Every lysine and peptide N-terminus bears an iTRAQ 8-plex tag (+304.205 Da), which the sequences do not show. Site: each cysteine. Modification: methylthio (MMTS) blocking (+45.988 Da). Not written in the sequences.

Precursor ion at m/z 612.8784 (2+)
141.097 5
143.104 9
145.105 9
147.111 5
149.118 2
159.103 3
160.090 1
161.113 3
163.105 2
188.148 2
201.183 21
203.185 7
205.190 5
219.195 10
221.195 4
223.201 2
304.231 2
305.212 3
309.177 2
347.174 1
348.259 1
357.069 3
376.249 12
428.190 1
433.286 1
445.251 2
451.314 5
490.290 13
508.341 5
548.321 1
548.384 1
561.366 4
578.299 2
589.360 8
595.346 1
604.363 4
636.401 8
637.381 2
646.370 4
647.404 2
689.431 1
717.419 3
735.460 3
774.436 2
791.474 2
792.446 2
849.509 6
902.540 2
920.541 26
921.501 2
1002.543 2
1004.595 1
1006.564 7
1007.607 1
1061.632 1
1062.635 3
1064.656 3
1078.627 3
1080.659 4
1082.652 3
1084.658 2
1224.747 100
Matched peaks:
* 451.314 = y1 +K
* 508.341 = y2 +G
* 636.401 = y4 +GA
* 735.460 = y5 +V
* 849.509 = y6 +N
* 376.249 = b1 +A
* 490.290 = b2 +N
* 589.360 = b3 +V
* 646.370 = b4 +G
* 717.419 = b5 +A
* 774.436 = b6 +G
* 348.259 = a1
* 561.366 = a3
* 604.363 = parent-NH3(2+)
* 1224.747 = parent
* 305.212 = whole tag
Match: ANVGAGK (confidence 99%)
Calculated monoisotopic mass: 1223.7447 Da | Precursor mass error: -2.0 ppm | Matched intensity: 51% | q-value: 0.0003 | Taxon: Homo sapiens | Stretches of unproven order: none

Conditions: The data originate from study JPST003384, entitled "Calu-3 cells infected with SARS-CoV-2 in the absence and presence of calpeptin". Sample organism: Homo sapiens. Experimental condition: strain: Calu-3; material: cells. The digestion used trypsin. Spectrometer: TripleTOF 5600.